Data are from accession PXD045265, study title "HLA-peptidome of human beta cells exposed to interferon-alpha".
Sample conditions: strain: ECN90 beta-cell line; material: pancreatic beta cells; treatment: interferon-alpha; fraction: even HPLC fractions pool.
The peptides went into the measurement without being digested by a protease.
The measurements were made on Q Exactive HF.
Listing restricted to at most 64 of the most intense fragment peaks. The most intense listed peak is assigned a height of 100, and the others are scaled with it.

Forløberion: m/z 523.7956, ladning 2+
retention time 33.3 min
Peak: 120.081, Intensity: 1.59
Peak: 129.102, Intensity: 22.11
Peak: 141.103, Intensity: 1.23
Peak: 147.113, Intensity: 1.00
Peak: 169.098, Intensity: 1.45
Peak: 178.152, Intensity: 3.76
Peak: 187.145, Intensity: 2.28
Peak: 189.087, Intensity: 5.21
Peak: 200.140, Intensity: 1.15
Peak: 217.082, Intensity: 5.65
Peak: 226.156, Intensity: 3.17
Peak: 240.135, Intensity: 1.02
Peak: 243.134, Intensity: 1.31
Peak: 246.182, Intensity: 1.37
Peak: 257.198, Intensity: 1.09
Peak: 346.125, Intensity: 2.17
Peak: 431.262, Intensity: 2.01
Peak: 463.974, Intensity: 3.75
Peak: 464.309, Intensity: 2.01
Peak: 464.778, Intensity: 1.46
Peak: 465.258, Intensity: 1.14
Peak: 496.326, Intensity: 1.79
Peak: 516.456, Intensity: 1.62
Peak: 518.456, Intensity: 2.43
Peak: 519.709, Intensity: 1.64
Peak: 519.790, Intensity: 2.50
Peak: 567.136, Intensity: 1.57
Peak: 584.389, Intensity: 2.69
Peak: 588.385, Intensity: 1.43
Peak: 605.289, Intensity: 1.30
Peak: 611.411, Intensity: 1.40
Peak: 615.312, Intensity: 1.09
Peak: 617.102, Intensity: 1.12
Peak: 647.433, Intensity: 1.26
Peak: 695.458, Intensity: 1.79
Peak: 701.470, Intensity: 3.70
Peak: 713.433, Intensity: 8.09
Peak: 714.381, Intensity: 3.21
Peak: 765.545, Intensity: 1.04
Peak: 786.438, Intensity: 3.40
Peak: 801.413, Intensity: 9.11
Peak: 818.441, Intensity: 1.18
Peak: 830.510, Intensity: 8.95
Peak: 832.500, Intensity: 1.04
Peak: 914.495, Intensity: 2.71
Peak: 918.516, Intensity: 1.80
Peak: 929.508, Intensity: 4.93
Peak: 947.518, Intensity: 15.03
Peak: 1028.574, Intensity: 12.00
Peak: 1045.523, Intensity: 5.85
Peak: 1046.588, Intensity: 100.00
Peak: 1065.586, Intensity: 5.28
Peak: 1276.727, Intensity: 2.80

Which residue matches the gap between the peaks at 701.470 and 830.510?
gap=129.040; residue=glutamate (E); residue mass=129.043

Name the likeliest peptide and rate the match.
SEELRVSKV
Probability correct: 99%

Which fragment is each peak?
a2 189.087
b2 217.082
y2 246.182
b3 346.125
b8^2+ 465.258
y5 588.385
b5 615.312
y6 701.470
b6 714.381
b7 801.413
y7 830.510
b8 929.508
prec 1046.588

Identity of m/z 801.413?
m/z: 801.413 | Ion: b7 | Description: the first 7 residues (SEELRVS), charge 1+

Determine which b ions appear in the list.
b2, b3, b5, b6, b7 and b8.